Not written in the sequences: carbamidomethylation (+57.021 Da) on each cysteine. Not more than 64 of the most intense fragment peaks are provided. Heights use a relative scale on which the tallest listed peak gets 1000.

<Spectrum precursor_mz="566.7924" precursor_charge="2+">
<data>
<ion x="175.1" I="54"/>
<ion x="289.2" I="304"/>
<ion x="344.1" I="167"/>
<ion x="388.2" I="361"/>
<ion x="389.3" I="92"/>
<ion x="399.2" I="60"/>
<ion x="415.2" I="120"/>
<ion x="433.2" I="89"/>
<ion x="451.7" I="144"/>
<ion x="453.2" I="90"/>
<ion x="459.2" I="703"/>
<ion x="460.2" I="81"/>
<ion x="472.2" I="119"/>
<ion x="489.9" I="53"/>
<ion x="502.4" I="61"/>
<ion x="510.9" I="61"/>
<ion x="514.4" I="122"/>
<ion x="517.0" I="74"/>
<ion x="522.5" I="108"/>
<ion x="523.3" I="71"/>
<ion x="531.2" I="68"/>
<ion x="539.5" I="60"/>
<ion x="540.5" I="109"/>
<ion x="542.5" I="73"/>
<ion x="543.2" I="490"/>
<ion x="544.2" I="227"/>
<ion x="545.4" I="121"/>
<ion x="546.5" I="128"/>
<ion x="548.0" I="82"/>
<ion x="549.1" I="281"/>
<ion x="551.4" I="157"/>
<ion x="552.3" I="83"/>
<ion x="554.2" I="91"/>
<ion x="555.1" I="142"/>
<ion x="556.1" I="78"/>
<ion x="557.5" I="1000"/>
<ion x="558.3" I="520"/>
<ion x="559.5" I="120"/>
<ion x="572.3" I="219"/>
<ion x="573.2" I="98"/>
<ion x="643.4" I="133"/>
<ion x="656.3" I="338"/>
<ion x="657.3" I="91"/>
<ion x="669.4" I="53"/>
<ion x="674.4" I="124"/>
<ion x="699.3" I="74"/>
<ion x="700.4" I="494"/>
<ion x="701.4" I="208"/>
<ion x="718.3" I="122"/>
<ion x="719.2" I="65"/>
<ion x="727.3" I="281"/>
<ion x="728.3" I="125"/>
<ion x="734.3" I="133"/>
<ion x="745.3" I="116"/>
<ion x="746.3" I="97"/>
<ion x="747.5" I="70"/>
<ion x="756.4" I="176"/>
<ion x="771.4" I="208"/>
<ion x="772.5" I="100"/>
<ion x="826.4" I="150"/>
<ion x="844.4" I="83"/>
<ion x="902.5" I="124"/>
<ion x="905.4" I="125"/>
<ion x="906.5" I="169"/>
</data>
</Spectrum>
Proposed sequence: ETMAGALAVNR, probability 0.99
Molecular formula: C46H81N15O16S; Calculated monoisotopic mass: 1131.5706 Da; Mass error: -0.3 ppm; Intensity explained: 64%; Bonds covered: 10 of 10; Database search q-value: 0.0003; From protein: Cytidyltransferase-like domain-containing protein (KP509_16G077600, A0A8T2T5W4); Position in protein: 102-112; Protein's organism: Ceratopteris richardii; Observed mass: 1131.570 Da; Order taken from the database: none
Explained peaks:
y1: 175.1
y2: 289.2
b3-H2O: 344.1
y3: 388.2
y3 13C: 389.3
b4-H2O: 415.2
b4: 433.2
y9²⁺: 451.7
y4: 459.2
y4 13C: 460.2
b5-H2O: 472.2
y10²⁺: 502.4
b6-H2O: 543.2
b6-H2O 13C: 544.2
precursor-H2O²⁺: 557.5
y5: 572.3
y5 13C: 573.2
y6: 643.4
b7-H2O: 656.3
b7-H2O 13C: 657.3
b7: 674.4
y7: 700.4
y7 13C: 701.4
b8-H2O: 727.3
b8-H2O 13C: 728.3
b8: 745.3
y8: 771.4
y8 13C: 772.5
b9-H2O: 826.4
b9: 844.4
y9: 902.5

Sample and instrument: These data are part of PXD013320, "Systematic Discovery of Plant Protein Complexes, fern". Sample organism: Ceratopteris richardii. Experimental condition: run type: fraction series; material: frond extract; extract: native extract, size exclusion chromatography. The peptides result from digestion with trypsin. Tandem mass spectra were obtained on Orbitrap Fusion. The fragment scans are low resolution (about ±0.5 m/z).